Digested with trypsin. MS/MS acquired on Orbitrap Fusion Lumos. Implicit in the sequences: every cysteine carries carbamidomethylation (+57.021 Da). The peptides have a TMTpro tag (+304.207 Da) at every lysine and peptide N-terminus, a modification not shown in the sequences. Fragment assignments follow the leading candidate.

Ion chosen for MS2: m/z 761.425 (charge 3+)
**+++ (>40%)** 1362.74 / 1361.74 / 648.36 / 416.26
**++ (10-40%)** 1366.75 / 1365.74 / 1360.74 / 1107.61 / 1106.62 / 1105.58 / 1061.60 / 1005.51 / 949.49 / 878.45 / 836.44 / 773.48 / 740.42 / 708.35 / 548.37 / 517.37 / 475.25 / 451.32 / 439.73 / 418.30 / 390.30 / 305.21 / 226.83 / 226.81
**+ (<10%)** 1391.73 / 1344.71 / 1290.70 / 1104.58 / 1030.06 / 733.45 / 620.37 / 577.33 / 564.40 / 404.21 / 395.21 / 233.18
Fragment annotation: y1 at 451.32 | y8 at 1107.61 | b8 at 949.49 | intact tag at 305.21 | b7 at 878.45 | b5 at 708.35 | y2 at 564.40
Potential peptides: {"GSGN[+0.9840]SVAALLGNSNGNLK": "fairly confident"}
Molecular formula: C84[13C]14H166N24[15N]4O33 | Monoisotopic mass: 2281.2523 Da | Matched intensity: 13% | Cleavages seen: 6 of 17 | Precursor neutral mass: 2281.253 Da | Residues whose order the peaks leave open: G1-S5, V6-A7, G11-N16